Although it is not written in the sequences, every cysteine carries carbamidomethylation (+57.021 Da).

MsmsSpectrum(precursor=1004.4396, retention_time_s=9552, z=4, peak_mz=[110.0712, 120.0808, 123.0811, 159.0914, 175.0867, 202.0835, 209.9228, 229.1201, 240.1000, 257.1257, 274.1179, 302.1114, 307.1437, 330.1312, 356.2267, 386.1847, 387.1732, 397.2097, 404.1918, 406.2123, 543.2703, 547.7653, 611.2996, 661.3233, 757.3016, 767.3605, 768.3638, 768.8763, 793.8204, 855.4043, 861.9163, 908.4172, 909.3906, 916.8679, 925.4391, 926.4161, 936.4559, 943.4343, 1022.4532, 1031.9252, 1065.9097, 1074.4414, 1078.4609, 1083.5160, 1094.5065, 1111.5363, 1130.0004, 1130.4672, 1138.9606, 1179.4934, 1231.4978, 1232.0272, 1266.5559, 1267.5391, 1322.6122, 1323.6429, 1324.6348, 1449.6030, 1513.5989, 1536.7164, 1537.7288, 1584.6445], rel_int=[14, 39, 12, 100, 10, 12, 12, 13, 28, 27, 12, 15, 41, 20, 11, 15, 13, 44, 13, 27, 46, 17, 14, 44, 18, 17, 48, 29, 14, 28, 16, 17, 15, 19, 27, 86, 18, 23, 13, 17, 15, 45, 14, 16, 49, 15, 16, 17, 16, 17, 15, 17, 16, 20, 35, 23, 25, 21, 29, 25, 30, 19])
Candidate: QQFPFHSAPALDVDWQSNNTFASCSTDM[+15.9949]CIHVCK
Probability correct: 90%
Could also be: none found
Modified residues: oxidation on M28
Formula: C172H252N48O56S4
Error: +1.6 ppm
Explained intensity: 76%
Bonds covered: 14 of 33
Precursor neutral mass: 4013.729 Da
Peak identities: 307.14 y2 +CK | 406.21 y3 +V | 543.27 y4 +H | 1078.46 y8 | 1179.49 y9 +T | 1513.60 y12 +SCS | 757.30 y12^2+ | 1584.64 y13 +A | 916.87 y15^2+ +TF | 1074.44 y18^2+ +SNN | 1231.50 y20^2+ +WQ | 257.13 b2 +QQ | 404.19 b3 +F | 943.43 b8 | 1111.54 b10 +PA | 1449.60 y12-64 | 1065.91 y18-17^2+ | 240.10 b2-17 | 386.18 b3-18 | 387.17 b3-17 | 767.36 b6-18 | 925.44 b8-18 | 926.42 b8-17 | 1094.51 b10-17 | 547.77 b10-17^2+ | 1322.61 b12-17 | 661.32 b12-18^2+ | 1536.72 b14-17 | 768.36 b14-18^2+ | 861.92 b15-17^2+ | 202.08 int. SN | 229.12 int. LD | 274.12 int. DW-28 | 302.11 int. DW | 330.13 int. DVD | 397.21 int. PALD | 611.30 int. PALDVD | 110.07 imm. H | 120.08 imm. F | 159.09 imm. W | 1537.73 b14-17 isotope

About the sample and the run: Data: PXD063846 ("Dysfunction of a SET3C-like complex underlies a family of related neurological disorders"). Sample origin: Mus musculus. Recorded for this sample: strain: Flp-In T-REx 293; material: cells; genotype: TBLR1 knockout; treatment: bait: wild-type TBLR1-mCherry. enzyme=trypsin. Method used for fragmentation: HCD.